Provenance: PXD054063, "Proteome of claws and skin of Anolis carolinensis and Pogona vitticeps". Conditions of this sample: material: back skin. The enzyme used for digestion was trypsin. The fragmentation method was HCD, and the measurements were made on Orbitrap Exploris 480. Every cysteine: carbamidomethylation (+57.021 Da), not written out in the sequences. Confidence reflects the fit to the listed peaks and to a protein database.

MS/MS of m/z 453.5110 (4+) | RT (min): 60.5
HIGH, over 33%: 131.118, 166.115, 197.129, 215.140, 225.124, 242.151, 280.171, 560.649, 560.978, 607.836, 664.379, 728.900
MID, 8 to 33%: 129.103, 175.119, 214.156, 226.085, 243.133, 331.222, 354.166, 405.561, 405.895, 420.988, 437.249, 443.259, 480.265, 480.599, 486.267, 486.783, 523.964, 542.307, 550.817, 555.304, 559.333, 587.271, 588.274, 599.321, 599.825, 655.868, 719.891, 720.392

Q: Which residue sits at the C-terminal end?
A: Arginine [R].

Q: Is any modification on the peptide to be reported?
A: No, none to report.

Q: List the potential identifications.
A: IQLELNQVKADIDRR, probability 99%

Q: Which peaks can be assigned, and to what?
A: 175.119 [y1 +R], 331.222 [y2 +R], 166.115 [y2^2], 559.333 [y4 +ID], 280.171 [y4^2], 437.249 [y7^2 +KAD], 486.783 [y8^2 +V], 550.817 [y9^2 +Q], 607.836 [y10^2 +N], 405.561 [y10^3], 664.379 [y11^2 +L], 443.259 [y11^3], 728.900 [y12^2 +E], 486.267 [y12^3], 523.964 [y13^3 +L], 242.151 [b2 +IQ], 542.307 [y4-NH3], 599.321 [y10-NH3^2], 655.868 [y11-NH3^2], 719.891 [y12-H2O^2], 720.392 [y12-NH3^2], 225.124 [b2-NH3], 214.156 [a2], 215.140 [LE-CO internal], 243.133 [LE internal], 405.895 [y10^3 M+1], 599.825 [y10-NH3^2 M+1]

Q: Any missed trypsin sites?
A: 2, on the C-terminal side of K9 and R14.

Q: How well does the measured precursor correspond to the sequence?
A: The mass error is +4.9 ppm, as the calculated m/z is 453.5088.

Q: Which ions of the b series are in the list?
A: b2.

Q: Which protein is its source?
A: Myosin heavy chain 4 (LOC107982410, L7N035, Anolis carolinensis), residues 1562 to 1576; number of other genes with the same peptide: 4.